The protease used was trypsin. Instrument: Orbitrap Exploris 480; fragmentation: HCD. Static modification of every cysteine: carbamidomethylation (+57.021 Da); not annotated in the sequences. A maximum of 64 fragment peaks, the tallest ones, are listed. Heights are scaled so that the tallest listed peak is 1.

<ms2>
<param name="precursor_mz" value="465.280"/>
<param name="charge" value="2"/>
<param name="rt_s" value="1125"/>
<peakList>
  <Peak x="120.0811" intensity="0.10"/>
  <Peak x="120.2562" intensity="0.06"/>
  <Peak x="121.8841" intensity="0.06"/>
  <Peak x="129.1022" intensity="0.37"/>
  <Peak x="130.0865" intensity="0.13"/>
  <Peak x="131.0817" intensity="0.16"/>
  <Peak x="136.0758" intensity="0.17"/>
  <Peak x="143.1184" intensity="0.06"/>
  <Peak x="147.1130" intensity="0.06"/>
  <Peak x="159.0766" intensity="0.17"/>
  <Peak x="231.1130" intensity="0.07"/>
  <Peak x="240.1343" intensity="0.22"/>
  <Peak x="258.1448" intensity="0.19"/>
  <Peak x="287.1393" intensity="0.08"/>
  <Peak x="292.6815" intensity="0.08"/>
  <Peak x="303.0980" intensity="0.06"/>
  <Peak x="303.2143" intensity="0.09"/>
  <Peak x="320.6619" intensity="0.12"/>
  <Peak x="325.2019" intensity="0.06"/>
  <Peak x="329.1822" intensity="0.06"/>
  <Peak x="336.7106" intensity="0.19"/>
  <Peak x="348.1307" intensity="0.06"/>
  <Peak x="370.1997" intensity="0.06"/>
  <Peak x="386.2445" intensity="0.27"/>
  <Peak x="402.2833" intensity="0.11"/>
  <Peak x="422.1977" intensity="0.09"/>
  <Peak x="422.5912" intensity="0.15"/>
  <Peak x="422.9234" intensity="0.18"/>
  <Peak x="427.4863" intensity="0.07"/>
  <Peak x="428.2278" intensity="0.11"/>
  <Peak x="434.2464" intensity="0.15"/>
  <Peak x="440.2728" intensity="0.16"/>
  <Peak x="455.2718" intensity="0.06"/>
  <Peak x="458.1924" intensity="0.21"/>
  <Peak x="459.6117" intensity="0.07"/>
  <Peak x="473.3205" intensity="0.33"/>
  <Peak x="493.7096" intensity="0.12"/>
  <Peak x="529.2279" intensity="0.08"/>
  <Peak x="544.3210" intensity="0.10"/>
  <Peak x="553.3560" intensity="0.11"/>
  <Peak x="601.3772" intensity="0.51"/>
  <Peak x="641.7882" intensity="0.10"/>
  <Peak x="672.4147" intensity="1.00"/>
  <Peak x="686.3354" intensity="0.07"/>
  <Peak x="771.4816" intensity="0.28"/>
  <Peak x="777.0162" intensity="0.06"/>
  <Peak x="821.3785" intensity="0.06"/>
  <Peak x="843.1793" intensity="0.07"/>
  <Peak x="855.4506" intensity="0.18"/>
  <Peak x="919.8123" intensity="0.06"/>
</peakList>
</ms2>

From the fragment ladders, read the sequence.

The precursor ion at m/z 465.280 carries charge 2+, so its neutral mass is 928.545 Da.

y series, C-terminal residue first, counted from water plus a proton (19.018):
y1 147.1130: +128.0952 = K
y2 303.2143: +156.1013 = R
y3 402.2833: +99.0690 = V
y4 473.3205: +71.0372 = A
y5 601.3772: +128.0567 = Q
y6 672.4147: +71.0375 = A
y7 771.4816: +99.0669 = V
The whole peptide (MH+) lies 158.07 above the last y ion, matching a gap consistent with A + S, or G + T

Reading from the N-terminal end, the b series starts at a proton (1.007):
b2 159.0766: +158.0693 = a gap consistent with A + S, or G + T
b3 258.1448: +99.0682 = V
b4 329.1822: +71.0374 = A

These steps get as far as {158.0693}VAQAVRK, leaving the gaps open.

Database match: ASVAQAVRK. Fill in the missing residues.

Gap 158.0693 -> AS (158.069)
The peptide's calculated mass is 928.545 Da.

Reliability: 99%
Annotated peaks: y1 +K (147.1130); y2 +R (303.2143); y3 +V (402.2833); y4 +A (473.3205); y5 +Q (601.3772); y6 +A (672.4147); y6²⁺ (336.7106); y7 +V (771.4816); y7²⁺ (386.2445); b2 +AS (159.0766); b3 +V (258.1448); b4 +A (329.1822); y1-H2O (129.1022); y1-NH3 (130.0865); y5-NH3²⁺ (292.6815); b3-H2O (240.1343); a2 (131.0817); int QAVR (455.2718)